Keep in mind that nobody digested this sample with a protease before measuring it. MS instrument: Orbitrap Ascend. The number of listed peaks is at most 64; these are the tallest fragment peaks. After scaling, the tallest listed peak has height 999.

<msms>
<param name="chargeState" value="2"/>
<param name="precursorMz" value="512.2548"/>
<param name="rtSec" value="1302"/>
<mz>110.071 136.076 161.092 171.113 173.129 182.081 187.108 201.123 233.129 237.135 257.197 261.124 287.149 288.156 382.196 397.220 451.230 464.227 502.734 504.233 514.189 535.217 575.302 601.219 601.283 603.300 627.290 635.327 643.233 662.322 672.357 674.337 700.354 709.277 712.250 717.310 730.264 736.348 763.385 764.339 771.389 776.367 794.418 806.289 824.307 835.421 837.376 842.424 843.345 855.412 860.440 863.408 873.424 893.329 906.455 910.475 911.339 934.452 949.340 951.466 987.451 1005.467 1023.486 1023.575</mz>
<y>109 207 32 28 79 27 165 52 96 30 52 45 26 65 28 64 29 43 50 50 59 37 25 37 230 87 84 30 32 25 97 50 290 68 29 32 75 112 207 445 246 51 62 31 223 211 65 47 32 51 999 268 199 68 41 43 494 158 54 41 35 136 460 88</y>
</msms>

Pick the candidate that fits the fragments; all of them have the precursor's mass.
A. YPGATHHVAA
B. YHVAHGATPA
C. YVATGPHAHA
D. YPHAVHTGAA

Answer A: YPGATHHVAA. Tally of matched b and y ions: 9 for A, 5 for B, 2 for C and 7 for D.

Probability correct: 99%
Assignments: y9 860.440; internal PGATHH 601.283; imm(Y) 136.076; y8 763.385; b9 934.452; imm(H) 110.071; a2 233.129; b6 627.290; y4 397.220; y9-H2O 842.424; b2 261.124; internal PGATH 464.227; a9 906.455; y2 161.092; y6 635.327; y8++ 382.196